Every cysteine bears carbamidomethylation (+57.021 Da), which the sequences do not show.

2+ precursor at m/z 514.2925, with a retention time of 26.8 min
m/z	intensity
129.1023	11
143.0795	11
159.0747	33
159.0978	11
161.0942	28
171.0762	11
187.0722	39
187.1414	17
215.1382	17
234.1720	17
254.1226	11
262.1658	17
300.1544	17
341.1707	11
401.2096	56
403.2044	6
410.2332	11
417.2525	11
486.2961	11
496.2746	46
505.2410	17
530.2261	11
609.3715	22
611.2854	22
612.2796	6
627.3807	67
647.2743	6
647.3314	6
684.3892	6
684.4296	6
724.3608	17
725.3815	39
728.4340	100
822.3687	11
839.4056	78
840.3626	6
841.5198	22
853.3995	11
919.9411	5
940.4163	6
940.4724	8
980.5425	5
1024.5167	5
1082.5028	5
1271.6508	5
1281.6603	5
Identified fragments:
728.4340: y6
841.5198: y7 +L
187.0722: b2 +GE
300.1544: b3 +L
401.2096: b4 +T
627.3807: b6 +II
496.2746: b5-H2O
609.3715: b6-H2O
159.0747: a2
215.1382: int. LT
Potential peptides:
1. GELTIIPER 95%
Mods: none; Mass error: -0.5 ppm; Matched intensity: 47%; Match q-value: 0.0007; Protein: valine--tRNA ligase (LOC101492931, A0A1S3DXF1); Location: 442-450; Species: Cicer arietinum

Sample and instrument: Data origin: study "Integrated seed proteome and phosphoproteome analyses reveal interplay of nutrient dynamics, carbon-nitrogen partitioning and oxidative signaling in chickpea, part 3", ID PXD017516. Taxonomy: Cicer arietinum. Digestion of the proteins employed trypsin. These spectra were measured on TripleTOF 6600.